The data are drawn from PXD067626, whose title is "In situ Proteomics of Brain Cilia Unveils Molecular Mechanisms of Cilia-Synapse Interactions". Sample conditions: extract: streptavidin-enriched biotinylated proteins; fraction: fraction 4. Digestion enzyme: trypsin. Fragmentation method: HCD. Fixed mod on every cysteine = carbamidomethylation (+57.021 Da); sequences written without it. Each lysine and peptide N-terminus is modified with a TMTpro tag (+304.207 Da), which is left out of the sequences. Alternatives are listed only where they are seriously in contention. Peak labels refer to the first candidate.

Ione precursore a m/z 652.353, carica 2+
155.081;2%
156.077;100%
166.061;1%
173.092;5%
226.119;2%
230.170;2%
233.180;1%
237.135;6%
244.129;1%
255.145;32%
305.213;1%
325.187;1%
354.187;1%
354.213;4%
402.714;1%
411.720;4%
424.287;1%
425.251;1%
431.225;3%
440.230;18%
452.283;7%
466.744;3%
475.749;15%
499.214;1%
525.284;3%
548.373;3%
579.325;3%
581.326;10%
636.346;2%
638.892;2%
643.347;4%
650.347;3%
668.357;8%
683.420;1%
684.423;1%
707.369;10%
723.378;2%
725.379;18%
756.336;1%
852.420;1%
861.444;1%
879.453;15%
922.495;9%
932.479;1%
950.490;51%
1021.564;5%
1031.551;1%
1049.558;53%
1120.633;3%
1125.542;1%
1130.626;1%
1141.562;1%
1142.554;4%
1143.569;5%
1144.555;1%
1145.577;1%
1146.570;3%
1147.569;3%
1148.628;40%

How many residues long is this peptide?
Residue count: 10.

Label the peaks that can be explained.
y1 (156.077), y2 (255.145), y3 (354.213), y4 (425.251), y6 (579.325), y7 (636.346), y8 (723.378), y9 (852.420), b1 (452.283), b2 (581.326), b3 (668.357), b4 (725.379), b6 (879.453), b7 (950.490), b8 (1049.558), b9 (1148.628), y2-H2O (237.135), b3-H2O (650.347), b4-H2O (707.369), b6-H2O (861.444), b7-H2O (932.479), b8-H2O (1031.551), b9-H2O (1130.626), a1 (424.287), a7 (922.495), a8 (1021.564), a9 (1120.633), precursor-H2O^2 (643.347), GP internal (155.081), PGA internal (226.119), PGAV internal (325.187), tag ion (305.213)

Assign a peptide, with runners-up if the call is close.
FESGPGAVVH (prob. 99%)